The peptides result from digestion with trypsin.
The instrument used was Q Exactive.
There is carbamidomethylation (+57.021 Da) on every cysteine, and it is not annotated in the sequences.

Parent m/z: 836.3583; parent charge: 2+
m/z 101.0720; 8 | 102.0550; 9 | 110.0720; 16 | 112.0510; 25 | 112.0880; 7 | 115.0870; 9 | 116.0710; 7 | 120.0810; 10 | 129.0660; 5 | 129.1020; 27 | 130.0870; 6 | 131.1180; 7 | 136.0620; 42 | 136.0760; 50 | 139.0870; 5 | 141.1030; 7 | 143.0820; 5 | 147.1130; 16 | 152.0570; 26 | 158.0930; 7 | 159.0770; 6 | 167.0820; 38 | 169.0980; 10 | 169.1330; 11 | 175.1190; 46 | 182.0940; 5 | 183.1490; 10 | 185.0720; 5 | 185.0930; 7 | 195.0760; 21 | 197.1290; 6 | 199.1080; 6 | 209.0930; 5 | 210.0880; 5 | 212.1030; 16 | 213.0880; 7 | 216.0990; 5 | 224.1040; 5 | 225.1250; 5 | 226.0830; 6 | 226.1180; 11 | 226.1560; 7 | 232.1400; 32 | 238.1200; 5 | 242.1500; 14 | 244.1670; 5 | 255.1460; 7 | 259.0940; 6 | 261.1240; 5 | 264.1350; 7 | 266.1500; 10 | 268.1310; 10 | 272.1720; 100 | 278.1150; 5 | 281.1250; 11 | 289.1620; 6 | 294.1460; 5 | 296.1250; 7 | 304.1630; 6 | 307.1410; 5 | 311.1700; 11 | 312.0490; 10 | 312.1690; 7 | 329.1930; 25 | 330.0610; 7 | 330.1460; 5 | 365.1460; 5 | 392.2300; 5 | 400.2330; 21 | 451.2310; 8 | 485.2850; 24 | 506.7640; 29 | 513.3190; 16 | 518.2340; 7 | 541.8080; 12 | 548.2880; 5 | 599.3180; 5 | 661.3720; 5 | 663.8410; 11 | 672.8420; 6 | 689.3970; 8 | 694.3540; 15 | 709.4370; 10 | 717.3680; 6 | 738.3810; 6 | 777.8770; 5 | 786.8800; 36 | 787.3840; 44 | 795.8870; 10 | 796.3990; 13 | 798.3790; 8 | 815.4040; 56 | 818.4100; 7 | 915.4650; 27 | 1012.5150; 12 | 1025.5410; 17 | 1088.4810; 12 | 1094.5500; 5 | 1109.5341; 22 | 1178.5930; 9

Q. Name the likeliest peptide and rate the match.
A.
1. IQS[Phospho]AS[Phospho]PIPSINGDGR (0.99)

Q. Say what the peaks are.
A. 101.0720 is Imm-Q, 112.0880 is Imm-R-NH3, 158.0930 is y1-NH3, 175.1190 is y1, 225.1250 is b2-NH3, 232.1400 is y2, 242.1500 is b2, 311.1700 is b3-H3PO4, 330.1460 is y3-NH3, 518.2340 is y5, 787.3840 is p-H3PO4²⁺, 798.3790 is y8-NH3, 815.4040 is y8, 1025.5410 is y10, 1094.5500 is y11-H3PO4

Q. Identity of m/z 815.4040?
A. The ion observed at m/z 815.4040 is y8. It represents the last 8 residues (PSINGDGR), charge 1+.

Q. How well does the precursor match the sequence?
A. The m/z should be 836.3606 in theory, so the error is -2.7 ppm.

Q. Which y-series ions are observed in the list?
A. y1, y2, y5, y8 and y10.

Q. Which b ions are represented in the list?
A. b2.